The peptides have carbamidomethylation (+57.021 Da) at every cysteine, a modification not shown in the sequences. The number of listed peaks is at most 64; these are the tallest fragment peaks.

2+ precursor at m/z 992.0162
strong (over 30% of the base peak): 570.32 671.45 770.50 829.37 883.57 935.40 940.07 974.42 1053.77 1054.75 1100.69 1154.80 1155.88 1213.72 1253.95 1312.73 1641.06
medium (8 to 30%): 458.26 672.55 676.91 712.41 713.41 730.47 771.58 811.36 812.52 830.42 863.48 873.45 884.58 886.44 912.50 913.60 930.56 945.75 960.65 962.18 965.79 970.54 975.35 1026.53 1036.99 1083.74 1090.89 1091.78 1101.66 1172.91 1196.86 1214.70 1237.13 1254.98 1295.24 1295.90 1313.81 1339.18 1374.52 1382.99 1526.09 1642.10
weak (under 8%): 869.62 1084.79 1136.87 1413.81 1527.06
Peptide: NPMDGSQVTGIIVTGTINR(+10)
ID confidence: very high
Calculated monoisotopic mass: 1982.0130 Da | Precursor error: +2.4 ppm | Backbone bonds with an ion: 10 of 18 | Protein match: Uncharacterized protein (NWMN_2585, A0A0H3KFF1) | Residues: 119-137 | Protein's organism: Staphylococcus aureus | Observed mass: 1982.018 Da
Ion assignments: 570.32 is y5; 671.45 is y6 +T; 770.50 is y7 +V; 883.57 is y8 +I; 1053.77 is y10 +GI; 1154.80 is y11 +T; 1253.95 is y12 +V; 1526.09 is y15 +GSQ; 1641.06 is y16 +D; 935.40 is y18++ +PM; 458.26 is b4; 730.47 is b7 +GSQ; 829.37 is b8 +V; 930.56 is b9 +T; 1100.69 is b11 +GI; 1213.72 is b12 +I; 1312.73 is b13 +V; 1413.81 is b14 +T; 1136.87 is y11-H2O; 712.41 is b7-H2O; 811.36 is b8-H2O; 812.52 is b8-NH3; 912.50 is b9-H2O; 970.54 is b10-NH3; 1083.74 is b11-NH3; 672.55 is y6 isotope; 771.58 is y7 isotope; 830.42 is b8 isotope; 884.58 is y8 isotope; 913.60 is b9-H2O isotope; 1054.75 is y10 isotope; 1084.79 is b11-NH3 isotope; 1101.66 is b11 isotope; 1155.88 is y11 isotope; 1214.70 is b12 isotope; 1254.98 is y12 isotope; 1313.81 is b13 isotope; 1527.06 is y15 isotope; 1642.10 is y16 isotope

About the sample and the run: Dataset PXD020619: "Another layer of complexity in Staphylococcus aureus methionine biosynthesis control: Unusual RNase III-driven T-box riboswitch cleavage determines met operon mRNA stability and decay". Sample organism: Staphylococcus aureus subsp. aureus str. Newman. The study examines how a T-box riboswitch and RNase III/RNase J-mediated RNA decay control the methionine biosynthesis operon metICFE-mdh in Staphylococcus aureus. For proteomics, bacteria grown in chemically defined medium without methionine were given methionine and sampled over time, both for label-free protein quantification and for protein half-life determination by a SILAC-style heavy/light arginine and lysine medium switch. The digest was prepared with trypsin. Peptide fragmentation: CID. Fragment m/z values are accurate only to about 0.5.